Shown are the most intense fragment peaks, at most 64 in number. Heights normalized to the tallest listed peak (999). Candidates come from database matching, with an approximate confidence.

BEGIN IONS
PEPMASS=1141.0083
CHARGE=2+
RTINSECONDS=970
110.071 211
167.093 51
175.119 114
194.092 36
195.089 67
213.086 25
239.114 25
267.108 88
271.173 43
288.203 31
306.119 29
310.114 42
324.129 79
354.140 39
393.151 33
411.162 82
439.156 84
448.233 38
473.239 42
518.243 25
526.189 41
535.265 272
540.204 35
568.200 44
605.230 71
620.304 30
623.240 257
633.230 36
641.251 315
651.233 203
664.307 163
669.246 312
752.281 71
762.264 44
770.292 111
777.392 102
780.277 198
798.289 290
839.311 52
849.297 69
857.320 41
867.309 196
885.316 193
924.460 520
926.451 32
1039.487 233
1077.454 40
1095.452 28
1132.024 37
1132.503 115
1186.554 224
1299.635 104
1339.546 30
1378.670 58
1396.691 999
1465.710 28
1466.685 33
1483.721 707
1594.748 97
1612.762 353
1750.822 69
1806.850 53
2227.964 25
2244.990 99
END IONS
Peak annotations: 175.119: y1 +R, 288.203: y2 +L, 448.233: y3 +C(cam), 535.265: y4 +S, 664.307: y5 +E, 777.392: y6 +I, 924.460: y7 +F, 1039.487: y8 +D, 1186.554: y9 +F, 1299.635: y10 +L, 1396.691: y11 +P, 1483.721: y12 +S, 1612.762: y13 +E, 1806.850: y15 +GH, 669.246: b6, 798.289: b7 +E, 885.316: b8 +S, 1095.452: b10 +PL, 271.173: y2-NH3, 518.243: y4-NH3, 1378.670: y11-H2O, 1465.710: y12-H2O, 1466.685: y12-NH3, 1594.748: y13-H2O, 213.086: b2-H2O, 651.233: b6-H2O, 780.277: b7-H2O, 867.309: b8-H2O, 1077.454: b10-H2O, 1339.546: b12-H2O, 641.251: a6, 770.292: a7, 857.320: a8, 167.093: int. GH-CO, 195.089: int. GH, 239.114: int. HE-CO, 267.108: int. HE, 306.119: int. GHE-H2O, 310.114: int. DGH, 324.129: int. GHE, 354.140: int. HES, 411.162: int. GHES, 439.156: int. EDGH, 473.239: int. PLFD, 620.304: int. PLFDF, 110.071: imm. H
Leading candidate: ETEDGHESPLFDFIESC(cam)LR (confidence 99%)
Mods: carbamidomethylation on C17
Monoisotopic mass: 2280.0005 Da
Backbone bonds with an ion: 14 of 18

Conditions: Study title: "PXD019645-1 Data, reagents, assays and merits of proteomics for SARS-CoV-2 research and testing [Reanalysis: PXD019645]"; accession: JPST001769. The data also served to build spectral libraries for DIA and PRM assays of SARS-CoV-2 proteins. Proteins were subjected to digestion with trypsin. The mass spectrometer was Orbitrap Fusion Lumos.